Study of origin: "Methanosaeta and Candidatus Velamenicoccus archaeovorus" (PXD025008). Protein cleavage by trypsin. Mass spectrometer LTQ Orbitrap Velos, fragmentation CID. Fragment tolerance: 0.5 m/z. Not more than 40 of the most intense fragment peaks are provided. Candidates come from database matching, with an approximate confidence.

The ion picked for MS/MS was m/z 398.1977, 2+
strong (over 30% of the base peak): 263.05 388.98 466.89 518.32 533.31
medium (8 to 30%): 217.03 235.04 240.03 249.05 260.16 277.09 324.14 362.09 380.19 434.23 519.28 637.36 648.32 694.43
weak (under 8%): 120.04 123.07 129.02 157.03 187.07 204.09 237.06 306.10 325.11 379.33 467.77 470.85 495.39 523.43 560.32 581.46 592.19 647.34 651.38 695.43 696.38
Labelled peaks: 129.02 -> y_1-H2O | 187.07 -> y_2-NH3 | 204.09 -> y_2 | 235.04 -> a_2 | 263.05 -> b_2 | 362.09 -> b_3 | 388.98 -> prec-H2O(2+) | 434.23 -> y_4 | 533.31 -> y_5 | 592.19 -> b_5 | 648.32 -> y_6
Best hit: FDVTEGK [95%]
Modifications: none; Mass error: -0.2 ppm; Share of listed intensity explained: 44%; Backbone bonds with an ion: 4 of 6; Precursor neutral mass: 794.381 Da; Residues whose order the peaks leave open: T4-E5, G6-K7